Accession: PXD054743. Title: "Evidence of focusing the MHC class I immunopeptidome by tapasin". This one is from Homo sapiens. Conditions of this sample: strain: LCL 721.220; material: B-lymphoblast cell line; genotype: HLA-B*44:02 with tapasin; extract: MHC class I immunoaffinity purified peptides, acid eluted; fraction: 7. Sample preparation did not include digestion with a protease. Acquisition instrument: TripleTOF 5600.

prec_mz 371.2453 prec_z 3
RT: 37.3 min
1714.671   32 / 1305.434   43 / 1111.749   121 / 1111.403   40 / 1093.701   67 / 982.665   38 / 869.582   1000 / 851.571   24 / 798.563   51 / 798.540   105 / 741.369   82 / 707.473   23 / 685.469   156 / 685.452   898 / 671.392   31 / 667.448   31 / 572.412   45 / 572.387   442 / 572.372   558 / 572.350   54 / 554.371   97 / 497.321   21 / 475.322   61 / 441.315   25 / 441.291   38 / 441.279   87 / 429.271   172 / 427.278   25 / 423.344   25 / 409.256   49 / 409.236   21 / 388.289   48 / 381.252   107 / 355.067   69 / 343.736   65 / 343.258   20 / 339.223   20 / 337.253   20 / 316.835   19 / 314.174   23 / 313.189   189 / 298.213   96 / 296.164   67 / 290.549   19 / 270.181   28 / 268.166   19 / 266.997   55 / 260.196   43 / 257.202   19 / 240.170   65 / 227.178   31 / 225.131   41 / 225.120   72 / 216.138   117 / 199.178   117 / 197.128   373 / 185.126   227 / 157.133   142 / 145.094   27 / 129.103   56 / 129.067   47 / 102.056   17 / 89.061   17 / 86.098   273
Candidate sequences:
1. EIAIIPSKKL (99%)
Chemical formula: C52H94N12O14
Precursor error: +11.5 ppm
Intensity explained: 40%
Cleavages seen: 8 of 9
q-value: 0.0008
From protein: Small ribosomal subunit protein eS17 (RPS17, P08708)
Residues: 37-46
Protein's organism: Homo sapiens
Neutral mass: 1110.714 Da
Marked peaks:
1714.671   32 unknown / 1305.434   43 unknown / 1111.749   121 unknown / 1111.403   40 unknown / 1093.701   67 unknown / 982.665   38 y9+ / 869.582   1000 y8+ / 851.571   24 y8-H2O+ / 798.563   51 unknown / 798.540   105 y7+ / 741.369   82 unknown / 707.473   23 unknown / 685.469   156 y6+ / 685.452   898 unknown / 671.392   31 unknown / 667.448   31 y6-H2O+ / 572.412   45 unknown / 572.387   442 unknown / 572.372   558 y5+ / 572.350   54 unknown / 554.371   97 y5-H2O+ / 497.321   21 unknown / 475.322   61 y4+ / 441.315   25 unknown / 441.291   38 unknown / 441.279   87 int(PSKK) / 429.271   172 unknown / 427.278   25 unknown / 423.344   25 unknown / 409.256   49 unknown / 409.236   21 unknown / 388.289   48 y3+ / 381.252   107 unknown / 355.067   69 unknown / 343.736   65 unknown / 343.258   20 unknown / 339.223   20 unknown / 337.253   20 unknown / 316.835   19 unknown / 314.174   23 b3+ / 313.189   189 unknown / 298.213   96 int(IAI) / 296.164   67 b3-H2O+ / 290.549   19 unknown / 270.181   28 unknown / 268.166   19 unknown / 266.997   55 unknown / 260.196   43 y2+ / 257.202   19 unknown / 240.170   65 unknown / 227.178   31 unknown / 225.131   41 unknown / 225.120   72 b2-H2O+ / 216.138   117 unknown / 199.178   117 unknown / 197.128   373 unknown / 185.126   227 unknown / 157.133   142 unknown / 145.094   27 unknown / 129.103   56 unknown / 129.067   47 unknown / 102.056   17 a1+ / 89.061   17 unknown / 86.098   273 immonium L/I